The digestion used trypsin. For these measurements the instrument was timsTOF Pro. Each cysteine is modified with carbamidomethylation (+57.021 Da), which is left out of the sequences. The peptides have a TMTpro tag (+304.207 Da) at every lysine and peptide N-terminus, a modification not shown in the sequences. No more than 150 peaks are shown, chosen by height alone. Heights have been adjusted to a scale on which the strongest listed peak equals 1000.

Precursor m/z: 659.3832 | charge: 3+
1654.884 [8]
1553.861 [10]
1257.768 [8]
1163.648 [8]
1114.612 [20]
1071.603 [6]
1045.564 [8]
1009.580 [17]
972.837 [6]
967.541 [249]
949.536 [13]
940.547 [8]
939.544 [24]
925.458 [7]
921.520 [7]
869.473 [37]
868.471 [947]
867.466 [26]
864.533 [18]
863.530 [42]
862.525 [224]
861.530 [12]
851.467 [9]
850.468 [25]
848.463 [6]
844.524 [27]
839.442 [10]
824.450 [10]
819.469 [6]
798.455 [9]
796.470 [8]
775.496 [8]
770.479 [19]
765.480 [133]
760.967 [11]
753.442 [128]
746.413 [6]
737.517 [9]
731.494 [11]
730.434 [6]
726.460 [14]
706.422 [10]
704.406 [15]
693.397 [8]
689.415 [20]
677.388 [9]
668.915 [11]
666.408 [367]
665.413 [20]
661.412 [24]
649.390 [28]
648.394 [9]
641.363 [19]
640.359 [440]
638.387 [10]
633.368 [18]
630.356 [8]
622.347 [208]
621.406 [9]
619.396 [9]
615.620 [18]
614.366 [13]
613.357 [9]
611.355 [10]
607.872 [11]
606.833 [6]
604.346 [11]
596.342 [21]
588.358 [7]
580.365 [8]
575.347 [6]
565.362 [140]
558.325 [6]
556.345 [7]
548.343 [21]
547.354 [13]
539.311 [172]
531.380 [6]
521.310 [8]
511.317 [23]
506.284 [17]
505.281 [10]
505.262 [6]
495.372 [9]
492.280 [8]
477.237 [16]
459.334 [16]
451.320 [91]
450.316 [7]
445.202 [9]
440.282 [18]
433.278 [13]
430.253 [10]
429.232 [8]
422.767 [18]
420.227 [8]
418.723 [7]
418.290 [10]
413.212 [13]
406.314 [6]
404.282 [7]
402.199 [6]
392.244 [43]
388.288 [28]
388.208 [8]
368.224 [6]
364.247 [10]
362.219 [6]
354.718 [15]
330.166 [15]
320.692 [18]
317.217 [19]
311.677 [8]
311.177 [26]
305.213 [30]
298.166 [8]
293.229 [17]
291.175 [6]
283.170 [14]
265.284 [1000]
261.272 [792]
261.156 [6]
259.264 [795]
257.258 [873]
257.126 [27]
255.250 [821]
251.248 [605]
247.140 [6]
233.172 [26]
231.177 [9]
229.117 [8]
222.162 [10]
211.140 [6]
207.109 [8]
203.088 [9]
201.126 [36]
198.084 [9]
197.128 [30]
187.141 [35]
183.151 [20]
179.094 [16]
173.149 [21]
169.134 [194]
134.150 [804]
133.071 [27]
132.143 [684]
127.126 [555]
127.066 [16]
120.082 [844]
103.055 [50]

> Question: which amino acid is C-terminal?
The residue is lysine (K).

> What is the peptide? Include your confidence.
{"SFTIDVFPVTNK": 0.99}

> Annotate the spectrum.
immonium F = 120.08 | tag reporter = 127.13 | tag reporter = 132.14 | tag reporter = 134.15 | int. PV-CO = 169.13 | int. PV = 197.13 | int. ID = 229.12 | whole tag = 305.21 | int. TID = 330.17 | a1 = 364.25 | b1 = 392.24 | y5-H2O++ = 422.77 | int. TIDV = 429.23 | y1 = 451.32 | a2 = 511.32 | b2-H2O = 521.31 | b2 = 539.31 | y2-H2O = 547.35 | y2-NH3 = 548.34 | y2 = 565.36 | b3-H2O = 622.35 | b3 = 640.36 | b3 isotope = 641.36 | y3-H2O = 648.39 | y3-NH3 = 649.39 | y3 = 666.41 | b4 = 753.44 | y4 = 765.48 | y5-H2O = 844.52 | b5-H2O = 850.47 | b5-H2O isotope = 851.47 | y5 = 862.53 | y5 isotope = 863.53 | y5 2nd isotope = 864.53 | b5 = 868.47 | b5 isotope = 869.47 | a6 = 939.54 | a6 isotope = 940.55 | b6-H2O = 949.54 | b6 = 967.54 | y6 = 1009.58 | b7 = 1114.61

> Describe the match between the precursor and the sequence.
The calculated value is m/z 659.3831, and the resulting error is +0.1 ppm.